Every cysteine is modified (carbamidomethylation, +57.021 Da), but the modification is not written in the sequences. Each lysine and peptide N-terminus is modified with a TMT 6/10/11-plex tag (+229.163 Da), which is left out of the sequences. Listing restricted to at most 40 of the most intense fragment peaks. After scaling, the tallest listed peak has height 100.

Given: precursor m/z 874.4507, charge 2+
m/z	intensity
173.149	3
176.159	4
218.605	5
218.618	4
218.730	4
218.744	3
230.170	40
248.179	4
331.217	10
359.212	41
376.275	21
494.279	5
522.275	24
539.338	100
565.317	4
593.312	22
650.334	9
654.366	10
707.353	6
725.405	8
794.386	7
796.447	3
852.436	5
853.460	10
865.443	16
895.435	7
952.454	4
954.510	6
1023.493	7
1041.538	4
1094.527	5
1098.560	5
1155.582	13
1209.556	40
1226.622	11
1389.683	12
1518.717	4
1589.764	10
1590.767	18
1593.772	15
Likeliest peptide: EYAGGSTGAADYK
Conf.: 99%
Calculated monoisotopic mass: 1746.8830 Da
Precursor mass error: +2.2 ppm
Backbone bonds with an ion: 12 of 12
Precursor neutral mass: 1746.887 Da
Cleavage: one end was not made by the enzyme
Order not shown by the fragments: none
Fragment matches: 376.275 [y1] | 539.338 [y2] | 654.366 [y3] | 725.405 [y4] | 853.460 [y6] | 954.510 [y7] | 1041.538 [y8] | 1098.560 [y9] | 1155.582 [y10] | 1226.622 [y11] | 1389.683 [y12] | 359.212 [b1] | 522.275 [b2] | 593.312 [b3] | 650.334 [b4] | 707.353 [b5] | 794.386 [b6] | 895.435 [b7] | 952.454 [b8] | 1023.493 [b9] | 1094.527 [b10] | 1209.556 [b11] | 331.217 [a1] | 494.279 [a2] | 565.317 [a3] | 865.443 [precursor-18^2] | 230.170 [tag ion]

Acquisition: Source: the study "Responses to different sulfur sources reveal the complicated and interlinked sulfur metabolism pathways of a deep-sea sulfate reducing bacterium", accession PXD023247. The sample was obtained from Oceanidesulfovibrio marinus. Digest: trypsin. Spectra from Q Exactive Plus, fragmentation method HCD.